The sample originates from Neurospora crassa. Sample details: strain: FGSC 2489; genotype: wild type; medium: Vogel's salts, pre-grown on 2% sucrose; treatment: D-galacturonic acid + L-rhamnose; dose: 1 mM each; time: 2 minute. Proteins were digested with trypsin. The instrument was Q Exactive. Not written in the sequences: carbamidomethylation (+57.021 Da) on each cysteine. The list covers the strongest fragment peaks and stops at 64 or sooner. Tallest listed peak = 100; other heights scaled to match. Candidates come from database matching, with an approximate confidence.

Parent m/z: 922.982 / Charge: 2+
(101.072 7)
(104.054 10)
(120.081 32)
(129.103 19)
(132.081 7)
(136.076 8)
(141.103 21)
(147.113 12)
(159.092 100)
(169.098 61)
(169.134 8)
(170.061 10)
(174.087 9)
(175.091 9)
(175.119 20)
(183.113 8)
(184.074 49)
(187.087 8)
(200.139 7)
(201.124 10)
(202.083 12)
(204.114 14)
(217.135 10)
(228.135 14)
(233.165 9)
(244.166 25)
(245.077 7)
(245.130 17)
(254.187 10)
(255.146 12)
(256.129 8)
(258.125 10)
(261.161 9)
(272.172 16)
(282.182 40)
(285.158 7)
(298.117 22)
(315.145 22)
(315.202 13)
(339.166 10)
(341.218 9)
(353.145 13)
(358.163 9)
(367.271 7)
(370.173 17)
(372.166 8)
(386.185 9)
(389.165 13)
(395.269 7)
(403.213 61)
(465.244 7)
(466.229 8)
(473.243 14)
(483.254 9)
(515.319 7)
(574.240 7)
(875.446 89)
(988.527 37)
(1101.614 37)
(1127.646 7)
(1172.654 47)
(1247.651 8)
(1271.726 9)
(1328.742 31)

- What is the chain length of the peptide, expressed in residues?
  A total of 16 residues.

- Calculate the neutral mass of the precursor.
  1843.949 Da; that is (m/z − 1.00728) times 2.

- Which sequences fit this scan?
  MAWQGVALLPFIDMPR
Probability: 99%

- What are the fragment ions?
  - 101.072: imm Q
- 104.054: imm M
- 120.081: imm F
- 159.092: imm W
- 175.091: a2
- 175.119: y1
- 217.135: PF-CO internal
- 228.135: GVA internal
- 233.165: FI-CO internal
- 245.130: PF internal
- 255.146: y2-NH3
- 258.125: AW internal
- 261.161: FI internal
- 272.172: y2
- 285.158: QGV internal
- 315.145: WQ internal
- 341.218: GVAL internal
- 372.166: WQG internal
- 386.185: y3-NH3
- 389.165: b3
- 395.269: ALLP internal
- 403.213: y3
- 473.243: PFID internal
- 574.240: b5
- 875.446: y7
- 988.527: y8
- 1101.614: y9
- 1172.654: y10
- 1271.726: y11
- 1328.742: y12

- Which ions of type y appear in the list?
  y1, y2, y3, y7, y8, y9, y10, y11 and y12.

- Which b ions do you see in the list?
  b3 and b5.

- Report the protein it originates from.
  5'-3' exoribonuclease 2 (exr-1, Q8WZX5), residues 712 to 727.